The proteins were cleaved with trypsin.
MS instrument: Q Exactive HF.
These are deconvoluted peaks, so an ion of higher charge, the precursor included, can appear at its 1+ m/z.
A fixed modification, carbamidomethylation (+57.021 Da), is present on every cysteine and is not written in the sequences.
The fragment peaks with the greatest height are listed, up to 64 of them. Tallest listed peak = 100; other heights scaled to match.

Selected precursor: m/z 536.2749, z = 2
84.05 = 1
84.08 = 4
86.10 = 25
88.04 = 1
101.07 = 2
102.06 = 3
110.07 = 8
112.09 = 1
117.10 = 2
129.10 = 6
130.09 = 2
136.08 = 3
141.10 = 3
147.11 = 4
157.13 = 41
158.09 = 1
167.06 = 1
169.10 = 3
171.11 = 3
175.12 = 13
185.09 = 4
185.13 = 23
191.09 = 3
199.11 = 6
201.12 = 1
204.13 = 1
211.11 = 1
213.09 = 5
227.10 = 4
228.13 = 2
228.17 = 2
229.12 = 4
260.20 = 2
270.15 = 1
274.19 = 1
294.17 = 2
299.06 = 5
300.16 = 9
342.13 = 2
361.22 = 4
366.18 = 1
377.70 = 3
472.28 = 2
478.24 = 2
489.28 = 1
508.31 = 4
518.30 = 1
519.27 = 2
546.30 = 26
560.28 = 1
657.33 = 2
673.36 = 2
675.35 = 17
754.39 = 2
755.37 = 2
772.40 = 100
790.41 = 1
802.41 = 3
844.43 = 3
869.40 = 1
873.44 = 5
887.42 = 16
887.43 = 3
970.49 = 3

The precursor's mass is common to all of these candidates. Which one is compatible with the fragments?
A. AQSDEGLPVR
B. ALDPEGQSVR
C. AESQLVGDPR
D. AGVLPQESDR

Candidate B. Matched fragment ions of the b and y series: 2 for A, 10 for B, 1 for C and 3 for D.

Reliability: 99%
Fragment annotation: y7 772.40 | a2 157.13 | y5 546.30 | immonium L/I 86.10 | b2 185.13 | y6 675.35 | y8 887.42 | y1 175.12 | b3 300.16 | int(PE-CO) 199.11 | int(DP) 213.09 | int(DP-CO) 185.09 | int(LD) 229.12 | y3 361.22 | int(PE) 227.10 | y7-H2O²⁺ 377.70 | immonium E 102.06 | y7-NH3 755.37 | y6-H2O 657.33 | y7-H2O 754.39 | immonium Q 101.07 | int(DPE) 342.13 | y4 489.28 | immonium R-NH3 112.09 | y2 274.19 | immonium D 88.04 | int(LD-CO) 201.12 | y1-NH3 158.09 | immonium E-H2O 84.05